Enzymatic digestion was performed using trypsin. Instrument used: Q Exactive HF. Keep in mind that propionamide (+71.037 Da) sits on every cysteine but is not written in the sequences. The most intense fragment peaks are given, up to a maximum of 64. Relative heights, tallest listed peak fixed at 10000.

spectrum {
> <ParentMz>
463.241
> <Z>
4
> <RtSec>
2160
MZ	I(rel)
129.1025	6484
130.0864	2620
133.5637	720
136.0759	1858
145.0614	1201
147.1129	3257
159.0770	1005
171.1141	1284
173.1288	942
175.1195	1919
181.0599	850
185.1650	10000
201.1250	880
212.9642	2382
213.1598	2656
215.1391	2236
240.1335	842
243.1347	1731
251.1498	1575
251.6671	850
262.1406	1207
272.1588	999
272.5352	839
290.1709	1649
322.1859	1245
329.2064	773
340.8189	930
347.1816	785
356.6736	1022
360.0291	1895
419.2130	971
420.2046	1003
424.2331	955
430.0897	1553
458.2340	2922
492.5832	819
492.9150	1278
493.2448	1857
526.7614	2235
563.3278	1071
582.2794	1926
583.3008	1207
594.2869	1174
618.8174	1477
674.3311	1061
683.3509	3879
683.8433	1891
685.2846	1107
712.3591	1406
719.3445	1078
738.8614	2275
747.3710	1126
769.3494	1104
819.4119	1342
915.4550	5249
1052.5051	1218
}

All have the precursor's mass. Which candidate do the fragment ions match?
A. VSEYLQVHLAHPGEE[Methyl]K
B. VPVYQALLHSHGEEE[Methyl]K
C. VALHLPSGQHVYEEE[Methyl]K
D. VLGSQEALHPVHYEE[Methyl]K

D, which is VLGSQEALHPVHYEE[Methyl]K.

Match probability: 90%
What each peak is: 129.1025 (y_1-H2O); 130.0864 (y_1-NH3); 136.0759 (imm(Y)); 145.0614 (GS internal); 147.1129 (y_1); 171.1141 (LG internal); 185.1650 (a_2); 213.1598 (b_2); 251.1498 (LH internal); 272.1588 (y_2-H2O); 290.1709 (y_2); 322.1859 (ALH internal); 419.2130 (y_3); 458.2340 (y_7 2+); 526.7614 (y_8 2+); 582.2794 (y_4); 583.3008 (y_9 2+); 618.8174 (y_10 2+); 674.3311 (y_11-H2O 2+); 683.3509 (y_11 2+); 719.3445 (y_5); 738.8614 (y_12-NH3 2+); 747.3710 (y_12 2+); 769.3494 (PVHYEE[Methyl] internal); 819.4119 (y_14 2+); 915.4550 (y_7); 1052.5051 (y_8)